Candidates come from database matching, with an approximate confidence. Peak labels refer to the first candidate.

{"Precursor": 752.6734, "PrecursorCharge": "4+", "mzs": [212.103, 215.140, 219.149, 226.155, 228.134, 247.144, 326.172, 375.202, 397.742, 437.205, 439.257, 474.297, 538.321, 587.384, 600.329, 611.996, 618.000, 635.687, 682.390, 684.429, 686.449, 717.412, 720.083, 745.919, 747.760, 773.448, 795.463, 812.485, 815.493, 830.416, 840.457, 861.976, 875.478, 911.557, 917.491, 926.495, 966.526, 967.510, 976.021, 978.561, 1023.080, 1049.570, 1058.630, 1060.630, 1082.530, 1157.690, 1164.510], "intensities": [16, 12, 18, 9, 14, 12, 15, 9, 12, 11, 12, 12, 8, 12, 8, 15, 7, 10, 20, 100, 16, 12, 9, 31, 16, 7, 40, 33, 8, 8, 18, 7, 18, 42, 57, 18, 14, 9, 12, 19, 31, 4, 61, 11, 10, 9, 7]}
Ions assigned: 474.297 y_4, 587.384 y_5 +L, 684.429 y_6 +P, 812.485 y_7 +Q, 911.557 y_8 +V, 1058.630 y_9 +F, 1157.690 y_10 +V, 600.329 b_6, 717.412 b_14++, 745.919 b_15++ +G, 875.478 b_18++ +MGA, 795.463 y_7-NH3, 397.742 y_7-H2O++, 917.491 b_19-NH3++, 966.526 b_20-H2O++, 219.149 internal VF-CO, 226.155 internal PK, 228.134 internal VQ, 247.144 internal VF, 326.172 internal PLD, 375.202 internal FVQ, 439.257 internal PLDL, 538.321 internal PLDLV
Peptide: TSPKSVKFLFGGLAGMGATVFVQPLDLVK 0.90
Elemental formula: C141H227N33O37S
Monoisotopic mass: 3006.6616 Da
Matched intensity: 65%
Bonds covered: 11 of 28
From protein: Mitochondrial 2-oxoglutarate/malate carrier protein (Slc25a11, Q9CR62)
Species: Mus musculus

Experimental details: The material is from Mus musculus. Experimental condition: material: brain. The protease here was trypsin. Instrument of acquisition: Q Exactive.